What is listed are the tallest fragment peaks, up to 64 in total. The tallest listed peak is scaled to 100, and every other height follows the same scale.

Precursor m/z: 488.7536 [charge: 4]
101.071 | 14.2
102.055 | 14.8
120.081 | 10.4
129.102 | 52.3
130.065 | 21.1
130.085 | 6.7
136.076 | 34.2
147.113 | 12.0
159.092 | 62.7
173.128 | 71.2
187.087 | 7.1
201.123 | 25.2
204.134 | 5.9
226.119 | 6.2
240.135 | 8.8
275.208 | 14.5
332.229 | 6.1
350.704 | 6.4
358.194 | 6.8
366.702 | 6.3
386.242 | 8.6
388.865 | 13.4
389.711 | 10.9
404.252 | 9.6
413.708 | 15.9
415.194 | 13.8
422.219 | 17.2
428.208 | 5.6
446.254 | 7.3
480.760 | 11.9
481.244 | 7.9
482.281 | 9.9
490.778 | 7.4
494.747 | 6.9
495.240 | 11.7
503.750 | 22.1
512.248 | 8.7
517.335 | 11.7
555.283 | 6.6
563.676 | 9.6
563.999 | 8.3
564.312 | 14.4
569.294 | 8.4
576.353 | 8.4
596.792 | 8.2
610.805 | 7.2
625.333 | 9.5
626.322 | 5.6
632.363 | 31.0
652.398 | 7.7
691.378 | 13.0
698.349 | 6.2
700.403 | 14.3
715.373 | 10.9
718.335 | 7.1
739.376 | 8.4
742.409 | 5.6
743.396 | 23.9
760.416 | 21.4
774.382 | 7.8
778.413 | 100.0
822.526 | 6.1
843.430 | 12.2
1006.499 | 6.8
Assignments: {"y1+ +K": 147.11, "y2+ +K": 275.21, "y3+ +E": 404.25, "y4+ +L": 517.34, "y5+ +D": 632.36, "y6+ +Q": 760.42, "y8++ +YW": 555.28, "b6+": 715.37, "b6++": 358.19, "b7+ +Q": 843.43, "b7++": 422.22, "b8+ +Y": 1006.50, "b8++": 503.75, "b9++ +W": 596.79, "b11++ +QD": 718.34, "y1-H2O+": 129.10, "y1-NH3+": 130.09, "y3-H2O+": 386.24, "y6-H2O+": 742.41, "y6-NH3+": 743.40, "y9-NH3++": 610.81, "b6-NH3+": 698.35, "b7-NH3++": 413.71, "b8-H2O++": 494.75, "b8-NH3++": 495.24, "immonium Q": 101.07, "immonium E": 102.06, "immonium Y": 136.08, "immonium W": 159.09}
Ranked matches:
1. KRETAEQYWQDLEKK (99%)
Intensity explained: 49%
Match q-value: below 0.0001
Protein's organism: Akkermansia muciniphila
Order not shown by the fragments: K1-E6

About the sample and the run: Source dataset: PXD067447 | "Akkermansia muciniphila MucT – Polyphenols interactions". This sample is of Akkermansia muciniphila ATCC BAA-835 origin. Sample details: strain: MucT (ATCC BAA-835); material: cells; medium: basal medium; treatment: vehicle control; time: 12 h. Cleaved with trypsin. MS instrument: Orbitrap Exploris 480 | fragmentation: HCD.